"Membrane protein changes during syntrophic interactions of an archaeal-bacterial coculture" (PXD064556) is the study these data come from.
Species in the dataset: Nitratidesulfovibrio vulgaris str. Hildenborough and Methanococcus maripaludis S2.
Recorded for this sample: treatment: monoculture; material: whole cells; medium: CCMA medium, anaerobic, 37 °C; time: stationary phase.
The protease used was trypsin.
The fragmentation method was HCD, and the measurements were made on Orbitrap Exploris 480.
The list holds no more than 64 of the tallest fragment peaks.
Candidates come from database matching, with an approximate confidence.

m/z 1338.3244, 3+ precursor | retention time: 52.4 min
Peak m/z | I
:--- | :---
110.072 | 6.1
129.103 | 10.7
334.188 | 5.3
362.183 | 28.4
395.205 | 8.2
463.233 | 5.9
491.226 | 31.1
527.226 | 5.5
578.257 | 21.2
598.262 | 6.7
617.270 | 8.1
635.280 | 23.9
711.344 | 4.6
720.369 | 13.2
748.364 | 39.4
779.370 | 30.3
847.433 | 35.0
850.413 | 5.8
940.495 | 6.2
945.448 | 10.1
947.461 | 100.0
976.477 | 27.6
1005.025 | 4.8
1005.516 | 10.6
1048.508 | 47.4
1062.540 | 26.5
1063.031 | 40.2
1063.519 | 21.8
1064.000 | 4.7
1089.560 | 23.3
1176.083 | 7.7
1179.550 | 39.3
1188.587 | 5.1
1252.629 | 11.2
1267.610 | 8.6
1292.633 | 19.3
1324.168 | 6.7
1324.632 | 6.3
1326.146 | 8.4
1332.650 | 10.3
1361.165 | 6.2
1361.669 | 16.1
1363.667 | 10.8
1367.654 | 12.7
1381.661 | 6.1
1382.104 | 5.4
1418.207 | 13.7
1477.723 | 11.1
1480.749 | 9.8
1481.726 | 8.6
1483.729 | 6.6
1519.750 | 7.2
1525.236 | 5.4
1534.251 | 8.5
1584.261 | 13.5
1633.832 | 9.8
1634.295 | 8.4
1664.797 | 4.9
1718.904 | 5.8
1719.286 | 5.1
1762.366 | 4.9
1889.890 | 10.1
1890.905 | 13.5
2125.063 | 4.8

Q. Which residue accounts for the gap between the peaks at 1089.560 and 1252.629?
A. The separation is 163.069, consistent with tyrosine (Y) at residue mass 163.063.

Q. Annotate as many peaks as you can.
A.
395.21  y3 +YGR
779.37  y7
850.41  y8 +A
947.46  y9 +P
1048.51  y10 +T
1179.55  y11 +M
1292.63  y12 +L
1363.67  y13 +A
1477.72  y14 +N
1889.89  y17 +PEW
945.45  y17++
362.18  b3 +[-17.0265]-QLH
491.23  b4 +E
578.26  b5 +S
635.28  b6 +G
748.36  b7 +L
847.43  b8 +V
976.48  b9 +E
1089.56  b10 +L
1252.63  b11 +Y
1367.65  b12 +D
940.50  b17++
1005.03  b18++ +E
1062.54  b19++ +D
1361.17  b24++
617.27  b6-H2O
1525.24  b27-NH3++
334.19  a3
463.23  a4
720.37  a7
1332.65  parent-NH3+++
527.23  int PEWN
598.26  int PEWNA
711.34  int PEWNAL
110.07  Imm-H
1361.67  b24++ iso1
1890.91  y17 iso1

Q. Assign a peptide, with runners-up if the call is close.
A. {"[-17.0265]-QLHESGLVELYDLSAKLEDPEWNALMTPAPSAEYGR": "99%"}